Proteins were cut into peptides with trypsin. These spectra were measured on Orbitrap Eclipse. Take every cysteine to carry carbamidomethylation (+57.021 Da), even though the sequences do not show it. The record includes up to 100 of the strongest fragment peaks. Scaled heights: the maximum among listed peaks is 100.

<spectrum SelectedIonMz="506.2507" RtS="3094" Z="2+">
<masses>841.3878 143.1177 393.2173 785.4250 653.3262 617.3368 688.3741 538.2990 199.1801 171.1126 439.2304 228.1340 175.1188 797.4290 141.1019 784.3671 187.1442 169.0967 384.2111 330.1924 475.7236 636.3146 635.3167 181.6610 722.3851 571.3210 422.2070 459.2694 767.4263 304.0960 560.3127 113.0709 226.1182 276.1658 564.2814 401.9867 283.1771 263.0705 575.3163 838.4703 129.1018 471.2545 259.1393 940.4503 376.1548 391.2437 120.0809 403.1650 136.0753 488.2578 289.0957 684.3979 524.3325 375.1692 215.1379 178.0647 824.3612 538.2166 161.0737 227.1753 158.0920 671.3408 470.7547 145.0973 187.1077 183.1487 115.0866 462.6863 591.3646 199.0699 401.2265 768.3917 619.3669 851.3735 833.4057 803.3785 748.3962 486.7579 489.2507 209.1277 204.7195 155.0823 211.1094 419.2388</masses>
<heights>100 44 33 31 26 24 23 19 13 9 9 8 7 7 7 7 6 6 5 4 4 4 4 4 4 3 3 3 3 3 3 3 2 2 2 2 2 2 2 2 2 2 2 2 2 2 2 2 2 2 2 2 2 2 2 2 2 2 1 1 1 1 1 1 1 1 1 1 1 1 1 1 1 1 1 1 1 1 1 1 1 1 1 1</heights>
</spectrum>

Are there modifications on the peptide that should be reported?
None.

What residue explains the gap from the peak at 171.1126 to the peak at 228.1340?
The match is glycine (G): gap 57.0214, residue mass 57.0215.

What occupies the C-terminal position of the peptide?
Residue: arginine (R).

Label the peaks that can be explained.
136.0753 (immonium Y), 143.1177 (a2+), 158.0920 (y1-NH3+), 171.1126 (b2+), 175.1188 (y1+), 228.1340 (b3+), 259.1393 (y2-NH3+), 276.1658 (y2+), 304.0960 (int GMD), 403.1650 (int VGMD), 422.2070 (y3-NH3+), 439.2304 (y3+), 538.2990 (y4+), 635.3167 (y5-H2O+), 653.3262 (y5+), 784.3671 (y6+), 824.3612 (y7-NH3+), 841.3878 (y7+), 940.4503 (y8+)

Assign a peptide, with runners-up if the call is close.
AVGMDVYTR
Conf.: very strong, 99%
Other candidates: none found
Likely co-fragmented peptide: LIPAGTGINR, charge 2, m/z 506.30; its peaks: 227.1753 (b2+), 459.2694 (y4+), 560.3127 (y5+), 617.3368 (y6+), 688.3741 (y7+), 785.4250 (y8+)